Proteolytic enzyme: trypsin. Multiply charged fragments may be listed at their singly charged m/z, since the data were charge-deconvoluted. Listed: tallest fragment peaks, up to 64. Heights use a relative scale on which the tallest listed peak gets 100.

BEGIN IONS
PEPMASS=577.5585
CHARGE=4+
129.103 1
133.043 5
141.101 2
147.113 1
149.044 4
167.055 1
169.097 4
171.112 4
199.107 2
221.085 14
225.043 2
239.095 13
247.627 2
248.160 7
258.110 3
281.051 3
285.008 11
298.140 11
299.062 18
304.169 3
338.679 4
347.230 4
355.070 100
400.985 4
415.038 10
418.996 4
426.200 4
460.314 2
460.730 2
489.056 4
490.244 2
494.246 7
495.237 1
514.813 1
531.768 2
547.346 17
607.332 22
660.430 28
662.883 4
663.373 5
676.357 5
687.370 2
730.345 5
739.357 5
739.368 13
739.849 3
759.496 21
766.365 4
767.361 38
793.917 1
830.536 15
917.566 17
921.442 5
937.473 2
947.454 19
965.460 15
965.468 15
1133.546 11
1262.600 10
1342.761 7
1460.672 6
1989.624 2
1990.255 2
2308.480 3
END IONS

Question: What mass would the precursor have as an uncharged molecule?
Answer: In daltons, 2306.205, from (m/z − 1.00728) × 4.

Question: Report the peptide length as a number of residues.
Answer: It has 21 residues.

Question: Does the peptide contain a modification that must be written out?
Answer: Reportable modification: yes; carbamidomethylation on C6.

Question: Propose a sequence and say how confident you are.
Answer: RHAELC(cam)PTPAEQSAVLSLVTK
ID confidence: confident

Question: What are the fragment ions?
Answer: 147.113 y1 +K, 248.160 y2 +T, 347.230 y3 +V, 460.314 y4 +L, 547.346 y5 +S, 660.430 y6 +L, 759.496 y7 +V, 830.536 y8 +A, 917.566 y9 +S, 1342.761 y13, 494.246 b4, 247.627 b4(2+), 607.332 b5 +L, 304.169 b5(2+), 767.361 b6 +C(cam), 965.460 b8 +PT, 531.768 b9(2+) +P, 1133.546 b10 +A, 1262.600 b11 +E, 739.357 b13(2+) +QS, 129.103 y1-H2O, 662.883 y13-H2O(2+), 663.373 y13-NH3(2+), 947.454 b8-H2O, 1460.672 b13-NH3, 730.345 b13-H2O(2+), 739.368 a6, 937.473 a8, 141.101 internal-PA-CO, 169.097 internal-PA, 171.112 internal-AV, 199.107 internal-PT, 258.110 internal-EQ, 298.140 internal-PAE, 426.200 internal-PAEQ, 133.043 Imm-C(cam)

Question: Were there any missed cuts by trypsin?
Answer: No cut occurred after R1, so the count is 1.